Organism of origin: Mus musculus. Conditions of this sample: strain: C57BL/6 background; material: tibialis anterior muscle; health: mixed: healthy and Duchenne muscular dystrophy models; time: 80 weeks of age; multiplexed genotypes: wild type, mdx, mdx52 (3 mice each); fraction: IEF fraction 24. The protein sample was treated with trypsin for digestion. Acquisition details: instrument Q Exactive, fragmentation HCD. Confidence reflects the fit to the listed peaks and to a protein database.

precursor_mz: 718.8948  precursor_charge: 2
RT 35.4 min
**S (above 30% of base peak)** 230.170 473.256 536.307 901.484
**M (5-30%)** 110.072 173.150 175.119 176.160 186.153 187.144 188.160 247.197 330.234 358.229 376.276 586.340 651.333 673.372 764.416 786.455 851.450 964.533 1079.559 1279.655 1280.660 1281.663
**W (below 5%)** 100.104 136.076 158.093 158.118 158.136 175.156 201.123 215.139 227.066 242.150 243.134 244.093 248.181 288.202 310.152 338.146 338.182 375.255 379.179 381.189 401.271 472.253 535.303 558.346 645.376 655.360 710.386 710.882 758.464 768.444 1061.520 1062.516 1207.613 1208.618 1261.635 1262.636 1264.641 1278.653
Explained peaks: 376.276 y1, 536.307 y2, 651.333 y3, 764.416 y4, 851.450 y5, 964.533 y6, 1079.559 y7, 358.229 b1, 473.256 b2, 586.340 b3, 673.372 b4, 786.455 b5, 901.484 b6, 1061.520 b7, 655.360 b4-H2O, 768.444 b5-H2O, 330.234 a1, 558.346 a3, 645.376 a4, 758.464 a5, 710.386 precursor-NH3 2+, 201.123 internal-IS, 230.170 whole tag, 710.882 precursor-NH3 2+ isotope
Peptide candidates:
#1 [+229.1629]-QDISLDC[+57.0215]K[+229.1629] (confidence 99%)
Modified residues: a TMT 6/10/11-plex tag on the N-terminus, carbamidomethylation on C7 and a TMT 6/10/11-plex tag on K8
Molecular formula: C55[13C]8H107N13[15N]2O20S
Error: +0.3 ppm
Backbone bonds with an ion: 7 of 7
Protein match: Isoform 2 of Carnosine synthase 1 (Carns1, Q6ZPS2-2)
Order not fixed by the main ion series: none